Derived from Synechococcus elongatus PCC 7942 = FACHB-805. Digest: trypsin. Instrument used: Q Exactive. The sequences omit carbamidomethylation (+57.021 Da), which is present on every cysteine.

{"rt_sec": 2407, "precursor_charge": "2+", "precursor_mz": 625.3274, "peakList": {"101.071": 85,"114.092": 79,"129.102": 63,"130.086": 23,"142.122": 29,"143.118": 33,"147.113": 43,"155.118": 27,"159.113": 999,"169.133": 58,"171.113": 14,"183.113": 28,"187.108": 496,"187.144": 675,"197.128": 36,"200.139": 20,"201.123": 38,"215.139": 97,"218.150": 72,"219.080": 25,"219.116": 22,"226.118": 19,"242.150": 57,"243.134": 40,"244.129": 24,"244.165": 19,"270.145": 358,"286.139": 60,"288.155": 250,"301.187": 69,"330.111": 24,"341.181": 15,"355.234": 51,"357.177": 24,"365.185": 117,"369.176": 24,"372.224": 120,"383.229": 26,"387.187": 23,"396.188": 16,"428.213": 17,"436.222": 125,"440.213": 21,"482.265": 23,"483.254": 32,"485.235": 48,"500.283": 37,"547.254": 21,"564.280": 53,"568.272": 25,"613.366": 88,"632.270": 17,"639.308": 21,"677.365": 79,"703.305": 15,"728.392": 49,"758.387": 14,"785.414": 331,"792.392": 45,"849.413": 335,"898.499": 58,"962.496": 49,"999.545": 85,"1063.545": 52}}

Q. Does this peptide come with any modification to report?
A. Yes, modified as follows: oxidation on M10.

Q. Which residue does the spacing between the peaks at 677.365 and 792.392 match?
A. For a gap of 115.027, the match is aspartate (D), with residue mass 115.027.

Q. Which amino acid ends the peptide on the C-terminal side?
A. That is lysine (K).

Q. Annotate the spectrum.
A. y1 147.113; y2 218.150; y3 365.185; y4 436.222; y5 564.280; y6 677.365; y7 792.392; y8 849.413; y9 962.496; y10 1063.545; b2 187.108; b3 288.155; y1-H2O 129.102; y1-NH3 130.086; y2-H2O 200.139; y2-NH3 201.123; y3-CH4SO 301.187; y4-CH4SO 372.224; y5-CH4SO 500.283; y5-NH3 547.254; y6-CH4SO 613.366; y7-CH4SO 728.392; y8-CH4SO 785.414; y9-CH4SO 898.499; y10-CH4SO 999.545; b3-H2O 270.145; b4-H2O 383.229; a2 159.113; internal IG-CO 143.118; internal IG 171.113; internal TI-CO 187.144; internal TI-H2O 197.128; internal TI 215.139; internal AM[Oxidation] 219.080; internal LQ 242.150; internal IGD 286.139; internal DLQ 357.177; internal TIGD 387.187; internal DLQA 428.213; imm Q 101.071

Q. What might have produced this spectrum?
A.
1. SVTIGDLQAM[Oxidation]AK (99%)